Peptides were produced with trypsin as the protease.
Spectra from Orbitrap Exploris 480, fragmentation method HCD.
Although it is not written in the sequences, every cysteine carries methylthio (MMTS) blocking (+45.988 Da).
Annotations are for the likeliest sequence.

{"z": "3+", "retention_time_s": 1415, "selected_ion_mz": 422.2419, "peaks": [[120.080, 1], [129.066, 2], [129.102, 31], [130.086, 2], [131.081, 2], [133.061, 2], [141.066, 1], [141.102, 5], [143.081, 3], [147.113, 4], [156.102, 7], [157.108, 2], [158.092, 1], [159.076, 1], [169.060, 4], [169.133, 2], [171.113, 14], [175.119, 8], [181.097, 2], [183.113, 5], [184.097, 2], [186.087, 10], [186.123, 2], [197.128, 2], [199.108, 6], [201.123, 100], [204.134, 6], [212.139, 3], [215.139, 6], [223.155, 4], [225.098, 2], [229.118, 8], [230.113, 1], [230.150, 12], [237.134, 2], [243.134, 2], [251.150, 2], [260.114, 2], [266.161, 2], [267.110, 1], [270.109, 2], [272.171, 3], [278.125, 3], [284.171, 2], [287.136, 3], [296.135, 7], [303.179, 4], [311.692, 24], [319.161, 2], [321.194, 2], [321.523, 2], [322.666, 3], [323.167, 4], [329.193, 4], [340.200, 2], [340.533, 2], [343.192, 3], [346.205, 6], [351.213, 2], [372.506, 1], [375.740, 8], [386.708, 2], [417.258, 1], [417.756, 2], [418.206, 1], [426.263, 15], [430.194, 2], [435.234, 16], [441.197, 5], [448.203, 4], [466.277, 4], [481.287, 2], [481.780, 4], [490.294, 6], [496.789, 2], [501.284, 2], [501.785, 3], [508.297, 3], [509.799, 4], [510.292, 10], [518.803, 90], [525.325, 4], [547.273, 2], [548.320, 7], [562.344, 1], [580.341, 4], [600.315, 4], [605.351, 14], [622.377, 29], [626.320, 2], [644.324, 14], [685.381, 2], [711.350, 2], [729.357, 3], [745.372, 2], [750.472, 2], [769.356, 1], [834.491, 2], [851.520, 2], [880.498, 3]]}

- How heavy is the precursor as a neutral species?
  1263.704 Da, i.e. (m/z − 1.00728) × 3.

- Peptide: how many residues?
  Length: 11 residues.

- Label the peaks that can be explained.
  y1 +R	175.119
y2 +P	272.171
y4 +PR	525.325
y5 +P	622.377
y5++	311.692
y6 +K	750.472
y6++	375.740
y7 +T	851.520
y7++	426.263
y8++ +Q	490.294
y9++ +G	518.803
y9+++	346.205
b2 +DI	229.118
y1-H2O	157.108
y1-NH3	158.092
y4-NH3	508.297
y5-NH3	605.351
y5-NH3++	303.179
y7-NH3	834.491
y7-H2O++	417.258
y8-H2O++	481.287
y8-NH3++	481.780
y9-H2O++	509.799
y9-NH3++	510.292
a2	201.123
int. IG	171.113
int. GQ	186.087
int. TK-H2O	212.139
int. QT	230.113
int. TK	230.150
int. GQT	287.136
int. PPR	351.213

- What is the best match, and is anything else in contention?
  DIGQTKPPRPR (99%)